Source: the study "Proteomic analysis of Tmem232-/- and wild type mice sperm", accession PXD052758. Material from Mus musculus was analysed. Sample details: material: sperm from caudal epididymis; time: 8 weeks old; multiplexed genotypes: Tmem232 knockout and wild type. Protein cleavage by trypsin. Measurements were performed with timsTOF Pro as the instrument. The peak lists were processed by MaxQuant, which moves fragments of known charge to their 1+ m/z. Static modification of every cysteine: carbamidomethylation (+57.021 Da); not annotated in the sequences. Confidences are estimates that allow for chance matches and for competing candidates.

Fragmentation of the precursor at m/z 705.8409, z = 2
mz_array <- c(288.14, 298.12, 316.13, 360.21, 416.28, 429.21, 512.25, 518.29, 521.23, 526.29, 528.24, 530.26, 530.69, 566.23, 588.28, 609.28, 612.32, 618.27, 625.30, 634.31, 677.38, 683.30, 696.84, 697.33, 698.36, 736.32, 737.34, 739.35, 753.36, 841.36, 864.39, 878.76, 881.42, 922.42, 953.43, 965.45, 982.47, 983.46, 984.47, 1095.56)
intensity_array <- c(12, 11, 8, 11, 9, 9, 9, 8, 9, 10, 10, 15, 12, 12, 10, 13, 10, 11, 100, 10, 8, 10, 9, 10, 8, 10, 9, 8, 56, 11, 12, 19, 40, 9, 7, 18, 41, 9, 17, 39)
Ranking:
#1 EWLTQQPEHSR (prob. 99%)
Mods: none; Precursor error: -1.1 ppm; Matched intensity: 59%; Cleavages seen: 5 of 10; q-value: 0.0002; Source protein: ATP-dependent RNA helicase SUPV3L1, mitochondrial (Supv3l1, Q80YD1); Species: Mus musculus; Measured neutral mass: 1409.667 Da; Residues the ladder does not order: E1-W2, P7-R11
Fragment matches: 288.14 -> a2, 298.12 -> b2-H2O, 316.13 -> b2, 512.25 -> b4-H2O, 530.26 -> b4, 625.30 -> y5, 696.84 -> parent-H2O^2+, 697.33 -> parent-NH3^2+, 753.36 -> y6, 864.39 -> y7-NH3, 881.42 -> y7, 965.45 -> y8-NH3, 982.47 -> y8, 1095.56 -> y9